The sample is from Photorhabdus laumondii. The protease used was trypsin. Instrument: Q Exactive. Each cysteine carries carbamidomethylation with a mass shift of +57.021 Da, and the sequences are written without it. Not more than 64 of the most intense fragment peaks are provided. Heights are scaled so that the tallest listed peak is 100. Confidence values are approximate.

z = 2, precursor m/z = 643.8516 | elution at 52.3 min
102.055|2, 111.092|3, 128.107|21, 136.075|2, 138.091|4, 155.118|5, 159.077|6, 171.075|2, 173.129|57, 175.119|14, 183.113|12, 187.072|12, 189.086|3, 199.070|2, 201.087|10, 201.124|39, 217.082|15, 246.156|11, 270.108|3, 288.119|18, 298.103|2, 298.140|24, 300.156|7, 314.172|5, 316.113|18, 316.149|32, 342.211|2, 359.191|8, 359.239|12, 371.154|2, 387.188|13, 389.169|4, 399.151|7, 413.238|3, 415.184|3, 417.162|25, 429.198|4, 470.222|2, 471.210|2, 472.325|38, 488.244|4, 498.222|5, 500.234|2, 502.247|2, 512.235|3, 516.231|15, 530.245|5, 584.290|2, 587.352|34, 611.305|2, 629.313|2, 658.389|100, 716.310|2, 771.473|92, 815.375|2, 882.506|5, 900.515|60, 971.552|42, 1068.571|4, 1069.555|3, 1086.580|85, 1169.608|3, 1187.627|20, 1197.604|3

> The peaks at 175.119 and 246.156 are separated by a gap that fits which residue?
The two peaks differ by 71.037; this matches alanine (A), residue mass 71.037.

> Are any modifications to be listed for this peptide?
Negative.

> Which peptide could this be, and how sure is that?
VTDAEIADILAR, probability 99%

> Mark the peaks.
y1 (175.119) | y2 (246.156) | y3 (359.239) | y4 (472.325) | y5 (587.352) | y6 (658.389) | y7 (771.473) | y8 (900.515) | y9 (971.552) | y10 (1086.580) | y11 (1187.627) | b2 (201.124) | b3 (316.149) | b4 (387.188) | b5 (516.231) | b6 (629.313) | b8 (815.375) | y3-17 (342.211) | y8-18 (882.506) | y10-18 (1068.571) | y10-17 (1069.555) | y11-18 (1169.608) | b2-18 (183.113) | b3-18 (298.140) | b5-18 (498.222) | b6-18 (611.305) | a2 (173.129) | a4 (359.191) | DA-28 internal (159.077) | DA internal (187.072) | TD-28 internal (189.086) | TD-18 internal (199.070) | AE internal (201.087) | TD internal (217.082) | TDA-18 internal (270.108) | TDA internal (288.119) | DAE-18 internal (298.103) | IAD internal (300.156) | AEI internal (314.172) | DAE internal (316.113) | IADI internal (413.238) | TDAE internal (417.162) | DAEI internal (429.198) | immonium E (102.055)

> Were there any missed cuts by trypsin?
No, none.

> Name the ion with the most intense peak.
At m/z 658.389: y6, corresponding to the last 6 residues (ADILAR), charge 1+.